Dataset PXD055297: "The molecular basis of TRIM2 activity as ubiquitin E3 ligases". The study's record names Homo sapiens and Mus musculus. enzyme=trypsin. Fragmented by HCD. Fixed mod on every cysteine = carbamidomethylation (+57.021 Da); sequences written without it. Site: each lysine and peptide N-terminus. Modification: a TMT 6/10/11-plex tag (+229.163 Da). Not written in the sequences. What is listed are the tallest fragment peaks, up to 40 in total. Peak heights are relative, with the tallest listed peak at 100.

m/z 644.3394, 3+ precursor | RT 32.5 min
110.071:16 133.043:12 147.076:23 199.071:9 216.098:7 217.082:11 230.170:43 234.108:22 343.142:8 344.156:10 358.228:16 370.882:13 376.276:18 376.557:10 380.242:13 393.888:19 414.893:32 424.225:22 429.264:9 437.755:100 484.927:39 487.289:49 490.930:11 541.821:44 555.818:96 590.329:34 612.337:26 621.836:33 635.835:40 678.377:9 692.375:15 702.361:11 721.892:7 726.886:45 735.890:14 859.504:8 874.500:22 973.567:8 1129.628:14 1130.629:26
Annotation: 110.071 imm H; 133.043 imm C(cam); 147.076 y1+; 216.098 y2-H2O+; 217.082 y2-NH3+; 230.170 intact tag; 234.108 y2+; 344.156 y3-H2O+; 380.242 b3++; 437.755 b4++; 487.289 b5++; 555.818 b6++; 635.835 b7++; 692.375 b8++; 726.886 b9-H2O++; 735.890 b9++; 874.500 b4+; 973.567 b5+
Putative IDs:
#1 GKDDVHCLSVQSQ [99%]
PTMs: only the fixed ones; Monoisotopic mass: 1929.9984 Da; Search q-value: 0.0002; Source protein: Insulin-like growth factor-binding protein 3 (Igfbp3, P47878); Position in protein: 280-292; Species: Mus musculus; Observed mass: 1929.996 Da